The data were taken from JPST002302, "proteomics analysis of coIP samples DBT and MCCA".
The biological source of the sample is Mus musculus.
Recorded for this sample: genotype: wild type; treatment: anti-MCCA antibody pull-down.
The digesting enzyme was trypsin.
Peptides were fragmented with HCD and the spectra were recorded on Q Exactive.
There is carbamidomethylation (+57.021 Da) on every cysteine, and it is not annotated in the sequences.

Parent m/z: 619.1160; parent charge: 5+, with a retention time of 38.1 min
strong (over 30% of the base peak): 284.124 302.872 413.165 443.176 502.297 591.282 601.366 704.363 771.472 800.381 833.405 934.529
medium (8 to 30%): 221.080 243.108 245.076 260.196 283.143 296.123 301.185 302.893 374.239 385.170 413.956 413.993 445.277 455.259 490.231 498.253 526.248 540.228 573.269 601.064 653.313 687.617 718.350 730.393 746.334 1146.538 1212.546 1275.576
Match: KM[Oxidation]DVTIEPSEEPLFPADELYGIVGANLK
Estimated confidence: 0.99
Not ruled out: none
PTMs: oxidation on M2
Molecular formula: C139H219N31O46S
Precursor mass error: -1.1 ppm
Share of listed intensity explained: 73%
Bonds covered: 14 of 27
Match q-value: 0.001
From protein: Methylcrotonoyl-CoA carboxylase beta chain, mitochondrial (Mccc2, Q3ULD5)
Measured neutral mass: 3090.544 Da
Peaks accounted for:
- GAN internal, 243.108
- DE internal, 245.076
- y2, 260.196
- PAD internal, 284.124
- y6++, 301.185
- y3, 374.239
- PADE internal, 413.165
- EPSE internal, 443.176
- y4, 445.277
- b4, 490.231
- y5, 502.297
- PADEL internal, 526.248
- PSEEP internal, 540.228
- b5-H2O, 573.269
- b5, 591.282
- y6, 601.366
- PSEEPL internal, 653.313
- b6, 704.363
- y14++, 730.393
- y8, 771.472
- b7, 833.405
- y9, 934.529
- b10, 1146.538
- b11, 1275.576